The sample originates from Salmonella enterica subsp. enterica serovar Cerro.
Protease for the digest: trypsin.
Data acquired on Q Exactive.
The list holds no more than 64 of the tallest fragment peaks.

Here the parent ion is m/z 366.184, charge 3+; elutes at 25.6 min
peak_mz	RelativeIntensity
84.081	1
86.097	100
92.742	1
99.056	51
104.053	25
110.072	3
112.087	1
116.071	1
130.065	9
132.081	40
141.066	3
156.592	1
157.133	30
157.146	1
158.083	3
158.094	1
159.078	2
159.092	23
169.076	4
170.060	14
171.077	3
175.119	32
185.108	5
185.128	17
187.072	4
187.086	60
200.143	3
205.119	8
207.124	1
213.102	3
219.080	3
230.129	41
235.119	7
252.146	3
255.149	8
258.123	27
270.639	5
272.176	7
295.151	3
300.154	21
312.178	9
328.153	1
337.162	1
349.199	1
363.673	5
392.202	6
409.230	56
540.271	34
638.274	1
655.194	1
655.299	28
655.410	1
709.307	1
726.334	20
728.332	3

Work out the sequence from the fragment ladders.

From precursor m/z 366.184 and charge 3+, the neutral mass comes to 1095.530 Da.

y series from the C-terminal end, starting value H2O + H+ (19.018):
y1 175.119: +156.101 = R
y2 312.178: +137.059 = H
y3 409.230: +97.052 = P
y4 540.271: +131.041 = M
y5 655.299: +115.028 = D
y6 726.334: +71.035 = A
From the last y ion to the intact peptide (MH+): 370.20 = a stretch of undetermined residues

Partial sequence: (370.20 Da)ADMPHR.

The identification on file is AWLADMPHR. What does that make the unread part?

AWL weighs 370.200, for the gap of 370.20.
Its calculated mass is 1095.528 Da, and the precursor gives 1095.530.

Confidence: confident
Marked peaks:
- 86.097: immonium L/I
- 104.053: immonium M
- 110.072: immonium H
- 112.087: immonium R-NH3
- 156.592: y2(2+)
- 157.133: internal-LA-CO
- 158.094: y1-NH3
- 159.078: internal-AD-CO
- 159.092: immonium W
- 175.119: y1
- 185.128: internal-LA
- 187.072: internal-AD
- 205.119: y3(2+)
- 207.124: internal-PH-CO
- 230.129: a2
- 235.119: internal-PH
- 258.123: b2
- 270.639: y4(2+)
- 295.151: y2-NH3
- 300.154: internal-LAD
- 312.178: y2
- 328.153: y5(2+)
- 363.673: y6(2+)
- 392.202: y3-NH3
- 409.230: y3
- 540.271: y4
- 638.274: y5-NH3
- 655.299: y5
- 709.307: y6-NH3
- 726.334: y6